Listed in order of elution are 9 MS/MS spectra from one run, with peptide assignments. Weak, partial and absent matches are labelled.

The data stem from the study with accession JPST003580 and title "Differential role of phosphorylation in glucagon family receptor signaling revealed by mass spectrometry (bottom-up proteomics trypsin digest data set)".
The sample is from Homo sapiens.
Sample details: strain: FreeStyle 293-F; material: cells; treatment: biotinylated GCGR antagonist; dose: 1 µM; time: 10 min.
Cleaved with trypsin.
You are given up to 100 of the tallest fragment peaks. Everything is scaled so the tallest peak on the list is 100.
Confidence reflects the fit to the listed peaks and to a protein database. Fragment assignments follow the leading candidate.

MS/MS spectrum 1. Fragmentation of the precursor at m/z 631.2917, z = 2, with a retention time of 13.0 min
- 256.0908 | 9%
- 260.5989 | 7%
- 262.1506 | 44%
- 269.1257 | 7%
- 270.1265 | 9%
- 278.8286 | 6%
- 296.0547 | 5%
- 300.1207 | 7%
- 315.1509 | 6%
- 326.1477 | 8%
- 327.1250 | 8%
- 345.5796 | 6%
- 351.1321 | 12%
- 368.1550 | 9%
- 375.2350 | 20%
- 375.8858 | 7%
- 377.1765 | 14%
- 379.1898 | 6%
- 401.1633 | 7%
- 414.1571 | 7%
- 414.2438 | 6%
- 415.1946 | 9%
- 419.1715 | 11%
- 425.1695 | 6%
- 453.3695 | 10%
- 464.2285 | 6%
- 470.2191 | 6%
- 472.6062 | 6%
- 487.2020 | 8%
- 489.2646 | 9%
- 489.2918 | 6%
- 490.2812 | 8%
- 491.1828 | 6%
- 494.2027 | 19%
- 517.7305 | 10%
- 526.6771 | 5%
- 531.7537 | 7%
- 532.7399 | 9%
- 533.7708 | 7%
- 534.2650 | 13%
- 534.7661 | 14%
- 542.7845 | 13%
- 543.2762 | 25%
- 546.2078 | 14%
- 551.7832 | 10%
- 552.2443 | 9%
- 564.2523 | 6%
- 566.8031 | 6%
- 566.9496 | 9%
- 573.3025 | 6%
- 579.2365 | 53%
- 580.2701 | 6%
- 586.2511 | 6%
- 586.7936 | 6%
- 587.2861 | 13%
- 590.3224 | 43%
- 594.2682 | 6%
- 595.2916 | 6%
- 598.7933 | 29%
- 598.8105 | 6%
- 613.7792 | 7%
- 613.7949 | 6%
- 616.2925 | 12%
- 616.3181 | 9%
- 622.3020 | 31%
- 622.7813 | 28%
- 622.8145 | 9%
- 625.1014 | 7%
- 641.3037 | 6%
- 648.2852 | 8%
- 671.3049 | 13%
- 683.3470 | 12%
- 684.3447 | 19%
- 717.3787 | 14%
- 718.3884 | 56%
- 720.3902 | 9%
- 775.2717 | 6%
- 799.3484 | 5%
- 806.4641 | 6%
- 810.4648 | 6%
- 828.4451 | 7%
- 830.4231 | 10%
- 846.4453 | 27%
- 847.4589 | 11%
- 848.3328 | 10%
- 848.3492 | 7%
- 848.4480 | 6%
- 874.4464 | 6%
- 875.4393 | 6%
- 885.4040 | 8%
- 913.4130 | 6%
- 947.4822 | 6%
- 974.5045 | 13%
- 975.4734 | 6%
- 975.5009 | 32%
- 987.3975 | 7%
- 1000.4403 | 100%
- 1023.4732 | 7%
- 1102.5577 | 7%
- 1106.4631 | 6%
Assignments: none made
Peptide: unidentified

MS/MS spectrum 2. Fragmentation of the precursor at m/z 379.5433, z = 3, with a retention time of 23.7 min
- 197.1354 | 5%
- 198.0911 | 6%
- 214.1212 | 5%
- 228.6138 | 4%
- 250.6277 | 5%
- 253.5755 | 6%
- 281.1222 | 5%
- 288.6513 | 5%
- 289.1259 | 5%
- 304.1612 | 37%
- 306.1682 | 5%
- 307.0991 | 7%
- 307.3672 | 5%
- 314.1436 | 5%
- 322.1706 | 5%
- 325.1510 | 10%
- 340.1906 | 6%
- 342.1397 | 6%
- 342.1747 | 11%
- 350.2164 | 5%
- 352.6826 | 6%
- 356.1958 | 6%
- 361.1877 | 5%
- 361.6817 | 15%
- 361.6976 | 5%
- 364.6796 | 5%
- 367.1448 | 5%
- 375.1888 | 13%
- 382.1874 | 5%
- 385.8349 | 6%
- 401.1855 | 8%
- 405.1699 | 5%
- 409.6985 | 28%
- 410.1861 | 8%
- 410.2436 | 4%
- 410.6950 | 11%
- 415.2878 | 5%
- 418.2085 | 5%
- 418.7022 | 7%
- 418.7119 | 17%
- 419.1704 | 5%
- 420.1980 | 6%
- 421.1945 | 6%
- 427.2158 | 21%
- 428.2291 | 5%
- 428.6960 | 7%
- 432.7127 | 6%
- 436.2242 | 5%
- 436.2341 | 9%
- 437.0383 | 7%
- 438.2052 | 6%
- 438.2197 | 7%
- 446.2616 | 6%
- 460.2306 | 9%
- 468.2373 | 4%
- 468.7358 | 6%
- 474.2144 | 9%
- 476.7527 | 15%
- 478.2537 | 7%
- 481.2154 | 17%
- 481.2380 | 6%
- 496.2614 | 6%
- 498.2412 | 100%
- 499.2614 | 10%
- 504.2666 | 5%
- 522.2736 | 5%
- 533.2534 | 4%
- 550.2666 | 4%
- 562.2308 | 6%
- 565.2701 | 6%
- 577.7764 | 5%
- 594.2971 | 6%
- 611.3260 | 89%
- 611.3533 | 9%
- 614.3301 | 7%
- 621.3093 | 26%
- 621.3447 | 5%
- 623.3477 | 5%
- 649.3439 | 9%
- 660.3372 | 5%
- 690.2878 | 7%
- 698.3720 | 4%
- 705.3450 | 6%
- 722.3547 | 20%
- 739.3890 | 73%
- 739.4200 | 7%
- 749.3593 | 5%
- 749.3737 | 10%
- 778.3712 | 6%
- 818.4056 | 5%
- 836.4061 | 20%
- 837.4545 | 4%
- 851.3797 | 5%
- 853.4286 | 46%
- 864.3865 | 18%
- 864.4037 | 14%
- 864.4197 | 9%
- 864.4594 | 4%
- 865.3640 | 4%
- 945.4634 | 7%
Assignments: 304.1612: y2 | 498.2412: y3 | 611.3260: y4 | 306.1682: y4 2+ | 739.3890: y5 | 853.4286: y6 | 427.2158: y6 2+ | 476.7527: y7 2+ | 481.2154: y3-NH3 | 594.2971: y4-NH3 | 722.3547: y5-NH3 | 361.1877: y5-H2O 2+ | 361.6817: y5-NH3 2+ | 836.4061: y6-NH3 | 418.2085: y6-H2O 2+ | 418.7022: y6-NH3 2+ | 468.2373: y7-NH3 2+ | 342.1747: int. VNQ | 356.1958: int. NQL | 436.2341: int. QLH[Carbamidomethyl] | 565.2701: int. QLH[Carbamidomethyl]E
Peptide: ALVNQLH[Carbamidomethyl]ER
Match probability: 0.75

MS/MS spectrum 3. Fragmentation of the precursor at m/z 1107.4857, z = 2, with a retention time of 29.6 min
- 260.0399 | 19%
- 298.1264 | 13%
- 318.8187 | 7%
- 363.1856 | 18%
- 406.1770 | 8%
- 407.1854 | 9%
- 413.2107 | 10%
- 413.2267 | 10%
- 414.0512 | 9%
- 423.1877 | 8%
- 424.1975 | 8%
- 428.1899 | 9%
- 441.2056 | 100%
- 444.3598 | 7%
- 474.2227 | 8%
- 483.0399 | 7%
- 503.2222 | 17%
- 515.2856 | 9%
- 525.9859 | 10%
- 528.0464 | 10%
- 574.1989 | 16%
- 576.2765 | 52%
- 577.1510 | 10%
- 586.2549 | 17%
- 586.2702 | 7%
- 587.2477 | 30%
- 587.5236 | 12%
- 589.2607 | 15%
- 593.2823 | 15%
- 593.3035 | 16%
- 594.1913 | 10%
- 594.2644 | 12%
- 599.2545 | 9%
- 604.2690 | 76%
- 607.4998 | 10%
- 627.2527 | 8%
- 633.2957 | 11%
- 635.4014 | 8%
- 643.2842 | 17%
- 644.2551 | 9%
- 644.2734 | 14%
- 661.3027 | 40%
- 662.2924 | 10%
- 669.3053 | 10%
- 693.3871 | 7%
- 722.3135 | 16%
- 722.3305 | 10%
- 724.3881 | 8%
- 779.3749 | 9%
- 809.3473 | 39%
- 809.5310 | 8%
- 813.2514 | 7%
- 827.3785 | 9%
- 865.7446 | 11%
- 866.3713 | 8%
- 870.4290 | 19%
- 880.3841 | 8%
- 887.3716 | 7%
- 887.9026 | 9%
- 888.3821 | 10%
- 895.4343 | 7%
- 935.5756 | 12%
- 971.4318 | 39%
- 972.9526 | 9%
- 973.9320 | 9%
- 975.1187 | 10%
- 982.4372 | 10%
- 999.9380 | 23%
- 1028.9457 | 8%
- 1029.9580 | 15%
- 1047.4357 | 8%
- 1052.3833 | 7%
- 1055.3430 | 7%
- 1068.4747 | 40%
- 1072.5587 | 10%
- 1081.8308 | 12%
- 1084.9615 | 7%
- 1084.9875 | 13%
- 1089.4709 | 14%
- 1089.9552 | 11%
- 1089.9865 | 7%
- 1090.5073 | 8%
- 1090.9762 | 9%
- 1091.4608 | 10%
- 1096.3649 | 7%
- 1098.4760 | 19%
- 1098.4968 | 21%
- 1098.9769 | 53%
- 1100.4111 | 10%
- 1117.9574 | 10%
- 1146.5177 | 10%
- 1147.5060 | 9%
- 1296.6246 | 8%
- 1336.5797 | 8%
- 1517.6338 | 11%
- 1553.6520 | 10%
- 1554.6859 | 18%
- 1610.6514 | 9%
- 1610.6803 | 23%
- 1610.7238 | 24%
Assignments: 363.1856: y3 | 593.2823: y5 | 722.3135: y6 | 809.3473: y7 | 880.3841: y8 | 1068.4747: y10 | 1553.6520: y15 | 1610.7238: y16 | 887.3716: y17 2+ | 971.4318: y19 2+ | 999.9380: y20 2+ | 441.2056: b5 | 604.2690: b6 | 661.3027: b7 | 1047.4357: b11 | 1146.5177: b12 | 474.2227: y4-H2O | 586.2549: b6-H2O | 643.2842: b7-H2O | 827.3785: b9-H2O | 413.2107: a5 | 576.2765: a6 | 633.2957: a7 | 1098.4760: parent-H2O 2+ | 1098.9769: parent-NH3 2+
Peptide: [Carbamidomethyl]-TGGPAYGPSSDVSTASETESEK
Match probability: 0.70

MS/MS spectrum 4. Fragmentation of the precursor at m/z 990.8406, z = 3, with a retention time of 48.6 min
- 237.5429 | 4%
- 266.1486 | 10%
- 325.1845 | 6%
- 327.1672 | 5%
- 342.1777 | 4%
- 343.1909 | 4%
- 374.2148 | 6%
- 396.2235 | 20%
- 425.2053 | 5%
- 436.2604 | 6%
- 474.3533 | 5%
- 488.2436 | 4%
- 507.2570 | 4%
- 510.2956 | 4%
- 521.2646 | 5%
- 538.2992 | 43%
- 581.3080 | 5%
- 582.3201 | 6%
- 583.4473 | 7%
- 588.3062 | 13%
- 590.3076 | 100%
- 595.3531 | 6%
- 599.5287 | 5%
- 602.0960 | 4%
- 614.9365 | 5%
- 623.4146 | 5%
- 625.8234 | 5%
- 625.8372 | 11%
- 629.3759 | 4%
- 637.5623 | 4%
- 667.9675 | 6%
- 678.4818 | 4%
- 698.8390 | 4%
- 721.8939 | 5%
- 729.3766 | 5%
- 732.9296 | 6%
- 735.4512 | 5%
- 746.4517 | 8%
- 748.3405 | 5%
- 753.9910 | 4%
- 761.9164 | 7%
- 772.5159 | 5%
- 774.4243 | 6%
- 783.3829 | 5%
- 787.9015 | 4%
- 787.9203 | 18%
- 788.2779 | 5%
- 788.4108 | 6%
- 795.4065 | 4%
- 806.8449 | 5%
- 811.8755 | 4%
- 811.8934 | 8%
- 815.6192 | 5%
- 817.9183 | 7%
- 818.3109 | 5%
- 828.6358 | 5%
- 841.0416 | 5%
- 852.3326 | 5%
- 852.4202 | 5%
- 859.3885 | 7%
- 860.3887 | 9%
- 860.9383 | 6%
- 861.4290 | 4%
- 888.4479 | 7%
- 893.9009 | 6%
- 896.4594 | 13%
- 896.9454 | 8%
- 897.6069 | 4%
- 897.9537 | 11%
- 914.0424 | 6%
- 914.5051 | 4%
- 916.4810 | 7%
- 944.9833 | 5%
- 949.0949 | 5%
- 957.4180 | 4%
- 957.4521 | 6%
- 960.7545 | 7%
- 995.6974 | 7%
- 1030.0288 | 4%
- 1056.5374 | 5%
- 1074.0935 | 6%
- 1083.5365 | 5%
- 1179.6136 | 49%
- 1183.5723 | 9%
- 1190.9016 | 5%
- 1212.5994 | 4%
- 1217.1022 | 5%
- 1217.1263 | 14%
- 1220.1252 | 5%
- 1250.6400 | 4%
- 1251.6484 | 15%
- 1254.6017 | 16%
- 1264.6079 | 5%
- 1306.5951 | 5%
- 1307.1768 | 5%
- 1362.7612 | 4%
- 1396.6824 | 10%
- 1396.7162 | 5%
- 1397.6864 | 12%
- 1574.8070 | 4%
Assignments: none made
Peptide: no reliable match

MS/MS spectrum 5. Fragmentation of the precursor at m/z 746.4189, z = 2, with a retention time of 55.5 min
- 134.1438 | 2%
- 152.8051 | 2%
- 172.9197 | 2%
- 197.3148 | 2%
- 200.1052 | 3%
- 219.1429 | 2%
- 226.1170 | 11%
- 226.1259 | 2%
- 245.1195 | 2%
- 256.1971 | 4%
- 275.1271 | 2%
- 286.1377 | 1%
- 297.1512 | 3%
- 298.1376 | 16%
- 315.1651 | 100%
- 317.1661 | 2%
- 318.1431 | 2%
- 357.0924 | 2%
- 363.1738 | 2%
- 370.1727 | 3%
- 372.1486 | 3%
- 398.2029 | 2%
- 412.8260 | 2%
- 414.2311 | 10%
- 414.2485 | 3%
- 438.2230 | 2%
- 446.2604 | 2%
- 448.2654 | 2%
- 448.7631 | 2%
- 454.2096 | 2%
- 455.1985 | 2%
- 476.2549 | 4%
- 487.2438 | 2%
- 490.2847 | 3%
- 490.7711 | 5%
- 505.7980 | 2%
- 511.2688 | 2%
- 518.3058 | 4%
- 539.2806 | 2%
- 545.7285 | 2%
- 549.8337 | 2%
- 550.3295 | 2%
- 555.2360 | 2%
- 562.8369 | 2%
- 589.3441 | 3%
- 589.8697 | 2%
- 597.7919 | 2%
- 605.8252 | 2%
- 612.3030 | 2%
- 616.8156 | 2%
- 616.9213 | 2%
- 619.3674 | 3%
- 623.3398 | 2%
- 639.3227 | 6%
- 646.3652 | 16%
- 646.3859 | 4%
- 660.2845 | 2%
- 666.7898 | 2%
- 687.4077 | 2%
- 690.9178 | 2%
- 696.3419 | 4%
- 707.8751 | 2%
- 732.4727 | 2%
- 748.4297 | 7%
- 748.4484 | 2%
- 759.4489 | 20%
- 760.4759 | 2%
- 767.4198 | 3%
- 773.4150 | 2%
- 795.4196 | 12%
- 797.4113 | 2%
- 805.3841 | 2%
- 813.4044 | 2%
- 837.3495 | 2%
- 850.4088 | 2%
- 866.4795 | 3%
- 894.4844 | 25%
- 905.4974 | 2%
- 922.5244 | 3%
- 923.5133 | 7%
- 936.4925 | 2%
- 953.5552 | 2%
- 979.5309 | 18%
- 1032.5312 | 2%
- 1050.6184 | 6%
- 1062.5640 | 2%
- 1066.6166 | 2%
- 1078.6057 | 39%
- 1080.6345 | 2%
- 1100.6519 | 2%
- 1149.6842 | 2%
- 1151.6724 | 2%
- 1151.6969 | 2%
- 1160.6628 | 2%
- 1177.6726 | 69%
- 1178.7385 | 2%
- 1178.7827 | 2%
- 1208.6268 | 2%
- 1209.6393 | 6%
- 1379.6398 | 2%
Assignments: 315.1651: y3 | 414.2311: y4 | 1208.6268: y11 | 518.3058: b4 | 646.3652: b5 | 759.4489: b6 | 922.5244: b7 | 979.5309: b8 | 1078.6057: b9 | 1177.6726: b10 | 589.3441: b10 2+ | 298.1376: y3-NH3 | 905.4974: b7-NH3 | 1160.6628: b10-NH3 | 256.1971: a2 | 226.1170: int. PQ | 363.1738: int. PHQ | 639.3227: int. PHQLY | 696.3419: int. PHQLYG
Peptide: [Carbamidomethyl]-LLPHQLYGVVPQA
Match probability: 0.70

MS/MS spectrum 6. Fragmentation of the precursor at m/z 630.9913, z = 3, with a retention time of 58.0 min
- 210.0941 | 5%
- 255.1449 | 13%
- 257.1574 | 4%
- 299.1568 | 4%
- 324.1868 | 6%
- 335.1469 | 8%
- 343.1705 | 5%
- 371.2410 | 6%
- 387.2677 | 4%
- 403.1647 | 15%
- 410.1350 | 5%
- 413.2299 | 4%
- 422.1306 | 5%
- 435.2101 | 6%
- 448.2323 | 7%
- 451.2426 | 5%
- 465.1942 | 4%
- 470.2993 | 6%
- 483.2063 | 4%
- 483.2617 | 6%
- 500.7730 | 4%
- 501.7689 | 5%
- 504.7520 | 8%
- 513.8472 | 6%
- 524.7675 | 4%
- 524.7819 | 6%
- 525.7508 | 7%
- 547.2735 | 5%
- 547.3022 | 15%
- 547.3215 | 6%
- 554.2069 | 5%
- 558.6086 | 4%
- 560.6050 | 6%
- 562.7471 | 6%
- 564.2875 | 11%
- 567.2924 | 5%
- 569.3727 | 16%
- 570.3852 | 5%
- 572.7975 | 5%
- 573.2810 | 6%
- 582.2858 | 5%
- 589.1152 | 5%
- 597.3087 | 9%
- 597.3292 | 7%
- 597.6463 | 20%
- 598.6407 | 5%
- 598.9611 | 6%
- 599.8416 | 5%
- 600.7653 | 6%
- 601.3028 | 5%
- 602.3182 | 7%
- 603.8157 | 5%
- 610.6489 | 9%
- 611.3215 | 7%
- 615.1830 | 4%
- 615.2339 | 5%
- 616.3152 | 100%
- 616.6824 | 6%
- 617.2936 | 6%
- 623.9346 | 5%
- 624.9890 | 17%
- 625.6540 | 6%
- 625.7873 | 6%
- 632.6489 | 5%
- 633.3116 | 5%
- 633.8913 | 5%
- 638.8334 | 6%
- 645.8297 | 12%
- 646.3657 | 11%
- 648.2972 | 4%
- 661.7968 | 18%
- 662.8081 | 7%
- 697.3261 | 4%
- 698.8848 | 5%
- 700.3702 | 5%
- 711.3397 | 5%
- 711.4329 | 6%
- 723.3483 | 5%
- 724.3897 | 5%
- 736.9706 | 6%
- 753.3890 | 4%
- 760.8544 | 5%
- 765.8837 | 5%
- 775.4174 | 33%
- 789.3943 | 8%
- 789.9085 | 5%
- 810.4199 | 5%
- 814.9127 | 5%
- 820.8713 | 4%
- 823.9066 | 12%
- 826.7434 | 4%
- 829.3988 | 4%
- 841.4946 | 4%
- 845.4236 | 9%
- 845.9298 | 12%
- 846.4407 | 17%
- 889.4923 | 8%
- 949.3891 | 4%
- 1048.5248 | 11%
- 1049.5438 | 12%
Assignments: 371.2410: y3 | 470.2993: y4 | 569.3727: y5 | 603.8157: y11 2+ | 724.3897: y13 2+ | 845.9298: y15 2+ | 564.2875: y15 3+ | 597.3087: y16 3+ | 255.1449: y2-NH3 | 789.3943: y7-H2O | 624.9890: parent-H2O 3+
Peptide: TVNELQNLTAAEVVVPR with a calcium ion in place of two protons (+37.947 Da); the site is not settled
Match probability: 0.40

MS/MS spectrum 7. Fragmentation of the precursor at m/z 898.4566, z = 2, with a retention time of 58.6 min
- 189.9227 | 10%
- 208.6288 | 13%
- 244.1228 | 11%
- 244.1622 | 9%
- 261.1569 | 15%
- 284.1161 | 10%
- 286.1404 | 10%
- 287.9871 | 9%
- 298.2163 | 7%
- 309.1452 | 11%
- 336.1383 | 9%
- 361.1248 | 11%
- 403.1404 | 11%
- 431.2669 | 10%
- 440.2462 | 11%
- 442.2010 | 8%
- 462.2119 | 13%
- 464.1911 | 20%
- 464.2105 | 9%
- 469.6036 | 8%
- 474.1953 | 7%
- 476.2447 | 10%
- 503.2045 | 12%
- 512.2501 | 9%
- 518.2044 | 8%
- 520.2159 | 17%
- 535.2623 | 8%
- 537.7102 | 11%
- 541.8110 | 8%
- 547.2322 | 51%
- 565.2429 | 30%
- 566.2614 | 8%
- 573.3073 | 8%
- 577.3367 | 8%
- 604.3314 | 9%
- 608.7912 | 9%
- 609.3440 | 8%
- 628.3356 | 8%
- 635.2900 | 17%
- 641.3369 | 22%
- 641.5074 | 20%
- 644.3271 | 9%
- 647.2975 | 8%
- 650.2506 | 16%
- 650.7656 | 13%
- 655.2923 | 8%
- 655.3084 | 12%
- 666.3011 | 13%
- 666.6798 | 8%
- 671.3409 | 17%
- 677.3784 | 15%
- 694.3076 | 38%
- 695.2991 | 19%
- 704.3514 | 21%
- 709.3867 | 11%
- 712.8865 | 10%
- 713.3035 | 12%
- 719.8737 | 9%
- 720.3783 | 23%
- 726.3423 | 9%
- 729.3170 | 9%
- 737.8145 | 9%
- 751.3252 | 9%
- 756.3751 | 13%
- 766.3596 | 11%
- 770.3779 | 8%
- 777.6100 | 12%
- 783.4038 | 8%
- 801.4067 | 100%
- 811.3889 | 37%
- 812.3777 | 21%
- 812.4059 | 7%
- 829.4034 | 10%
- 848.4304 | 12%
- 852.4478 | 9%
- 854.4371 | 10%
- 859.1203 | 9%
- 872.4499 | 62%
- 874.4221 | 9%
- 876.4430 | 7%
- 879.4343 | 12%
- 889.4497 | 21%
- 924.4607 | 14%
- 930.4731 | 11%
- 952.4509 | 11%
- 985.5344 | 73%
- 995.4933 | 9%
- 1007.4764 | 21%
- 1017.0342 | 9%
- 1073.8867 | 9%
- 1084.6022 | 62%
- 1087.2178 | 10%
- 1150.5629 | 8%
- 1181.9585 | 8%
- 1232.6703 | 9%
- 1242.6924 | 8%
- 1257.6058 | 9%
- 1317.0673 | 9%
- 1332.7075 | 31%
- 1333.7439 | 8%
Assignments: 261.1569: y2 | 431.2669: y4 | 704.3514: y7 | 801.4067: y8 | 872.4499: y9 | 985.5344: y10 | 1084.6022: y11 | 1332.7075: y13 | 336.1383: b2 | 464.1911: b3 | 565.2429: b4 | 811.3889: b6 | 924.4607: b7 | 995.4933: b8 | 783.4038: y8-H2O | 854.4371: y9-H2O | 547.2322: b4-H2O | 694.3076: b5-H2O | 695.2991: b5-NH3 | 889.4497: parent-H2O 2+
Peptide: [Carbamidomethyl]-FMQTFVLAPEGSVANK
Match probability: 0.75

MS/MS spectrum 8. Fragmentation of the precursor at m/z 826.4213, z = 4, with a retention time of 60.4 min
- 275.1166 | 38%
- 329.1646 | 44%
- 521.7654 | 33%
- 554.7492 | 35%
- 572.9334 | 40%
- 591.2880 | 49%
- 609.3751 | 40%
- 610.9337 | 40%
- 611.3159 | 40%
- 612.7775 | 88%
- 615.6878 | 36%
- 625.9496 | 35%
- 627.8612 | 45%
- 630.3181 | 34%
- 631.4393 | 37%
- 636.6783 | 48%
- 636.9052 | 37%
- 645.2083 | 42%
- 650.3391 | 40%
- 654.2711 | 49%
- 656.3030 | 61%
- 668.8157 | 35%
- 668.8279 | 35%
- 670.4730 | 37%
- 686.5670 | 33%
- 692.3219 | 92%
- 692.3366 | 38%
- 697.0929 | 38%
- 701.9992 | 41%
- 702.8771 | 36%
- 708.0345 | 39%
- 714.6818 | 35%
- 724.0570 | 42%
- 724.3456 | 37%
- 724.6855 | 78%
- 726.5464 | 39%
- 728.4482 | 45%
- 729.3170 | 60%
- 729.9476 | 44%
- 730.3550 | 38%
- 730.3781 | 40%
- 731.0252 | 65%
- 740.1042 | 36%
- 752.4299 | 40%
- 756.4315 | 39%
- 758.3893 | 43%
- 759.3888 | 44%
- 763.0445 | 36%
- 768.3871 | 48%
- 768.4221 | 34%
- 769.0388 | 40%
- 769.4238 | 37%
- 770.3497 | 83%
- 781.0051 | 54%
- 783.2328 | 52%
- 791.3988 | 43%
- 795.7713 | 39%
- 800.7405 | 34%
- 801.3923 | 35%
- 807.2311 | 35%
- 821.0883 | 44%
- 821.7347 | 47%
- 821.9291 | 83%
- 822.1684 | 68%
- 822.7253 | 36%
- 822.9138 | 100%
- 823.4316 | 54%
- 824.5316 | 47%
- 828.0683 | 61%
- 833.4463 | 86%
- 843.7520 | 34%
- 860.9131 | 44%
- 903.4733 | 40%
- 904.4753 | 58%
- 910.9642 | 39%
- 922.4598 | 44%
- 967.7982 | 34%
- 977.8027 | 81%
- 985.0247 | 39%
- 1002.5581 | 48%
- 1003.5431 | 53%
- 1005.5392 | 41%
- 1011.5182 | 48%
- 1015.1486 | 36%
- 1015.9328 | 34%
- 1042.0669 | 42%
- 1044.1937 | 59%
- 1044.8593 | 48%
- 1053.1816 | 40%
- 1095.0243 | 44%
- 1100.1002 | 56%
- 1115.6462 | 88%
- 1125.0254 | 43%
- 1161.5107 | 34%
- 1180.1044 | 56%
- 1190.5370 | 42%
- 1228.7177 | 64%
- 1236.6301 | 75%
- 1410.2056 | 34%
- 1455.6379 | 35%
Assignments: none made
Peptide: unassigned

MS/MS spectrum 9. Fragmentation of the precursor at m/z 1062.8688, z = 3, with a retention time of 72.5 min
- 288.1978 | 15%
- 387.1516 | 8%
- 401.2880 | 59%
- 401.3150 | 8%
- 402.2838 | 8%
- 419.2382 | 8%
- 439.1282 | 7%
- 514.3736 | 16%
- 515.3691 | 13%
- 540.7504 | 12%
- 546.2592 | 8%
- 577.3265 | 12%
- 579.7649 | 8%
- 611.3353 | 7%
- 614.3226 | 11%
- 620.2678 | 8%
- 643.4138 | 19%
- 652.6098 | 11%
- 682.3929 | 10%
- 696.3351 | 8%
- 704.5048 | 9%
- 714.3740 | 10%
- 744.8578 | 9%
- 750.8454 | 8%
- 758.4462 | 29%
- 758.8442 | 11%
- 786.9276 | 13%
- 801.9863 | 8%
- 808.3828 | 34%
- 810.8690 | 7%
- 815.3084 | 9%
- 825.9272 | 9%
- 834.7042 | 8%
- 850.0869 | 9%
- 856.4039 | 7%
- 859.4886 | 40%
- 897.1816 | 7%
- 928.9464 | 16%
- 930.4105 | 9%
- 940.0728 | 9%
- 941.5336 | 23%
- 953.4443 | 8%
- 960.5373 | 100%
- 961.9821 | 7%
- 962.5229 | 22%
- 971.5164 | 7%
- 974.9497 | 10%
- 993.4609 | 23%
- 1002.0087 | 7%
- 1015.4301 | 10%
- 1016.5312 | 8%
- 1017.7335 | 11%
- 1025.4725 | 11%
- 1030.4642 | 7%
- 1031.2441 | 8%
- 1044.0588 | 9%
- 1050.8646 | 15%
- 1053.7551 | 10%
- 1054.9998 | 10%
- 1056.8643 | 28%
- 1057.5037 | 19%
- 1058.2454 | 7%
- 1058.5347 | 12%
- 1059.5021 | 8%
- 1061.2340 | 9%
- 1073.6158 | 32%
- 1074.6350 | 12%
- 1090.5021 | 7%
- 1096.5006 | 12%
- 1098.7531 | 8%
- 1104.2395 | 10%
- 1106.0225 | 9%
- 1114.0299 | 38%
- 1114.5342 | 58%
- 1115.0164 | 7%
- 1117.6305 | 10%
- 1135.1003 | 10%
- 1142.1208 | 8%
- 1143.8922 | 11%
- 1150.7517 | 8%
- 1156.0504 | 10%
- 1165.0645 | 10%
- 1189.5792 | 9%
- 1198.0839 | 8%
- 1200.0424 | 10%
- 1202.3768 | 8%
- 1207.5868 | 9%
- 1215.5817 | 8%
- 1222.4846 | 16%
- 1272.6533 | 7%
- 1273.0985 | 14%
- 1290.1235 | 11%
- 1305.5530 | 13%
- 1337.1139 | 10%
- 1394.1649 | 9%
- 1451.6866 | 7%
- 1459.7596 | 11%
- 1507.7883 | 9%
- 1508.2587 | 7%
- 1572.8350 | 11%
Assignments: 288.1978: y2 | 401.2880: y3 | 514.3736: y4 | 643.4138: y5 | 758.4462: y6 | 859.4886: y7 | 960.5373: y8 | 1073.6158: y9 | 1459.7596: y12 | 1572.8350: y13 | 786.9276: y13 2+ | 941.5336: y16 2+ | 1305.5530: b10 | 928.9464: b15 2+ | 993.4609: b16 2+ | 1057.5037: b17 2+ | 1114.0299: b18 2+ | 1337.1139: b22 2+ | 1156.0504: b19-NH3 2+ | 1056.8643: parent-H2O 3+ | 387.1516: int. EEQ | 1114.5342: b18 2+ isotope
Peptide: [Carbamidomethyl]-SSRPEFDWQDPLVLEEQLTTDEILIR
Match probability: 0.50
Competing matches: SSRPEFDWQD[Carbamidomethyl]PLVLEEQLTTDEILIR, 0.10; SSRPEFD[Carbamidomethyl]WQDPLVLEEQLTTDEILIR, 0.10; SSRPE[Carbamidomethyl]FDWQDPLVLEEQLTTDEILIR, 0.05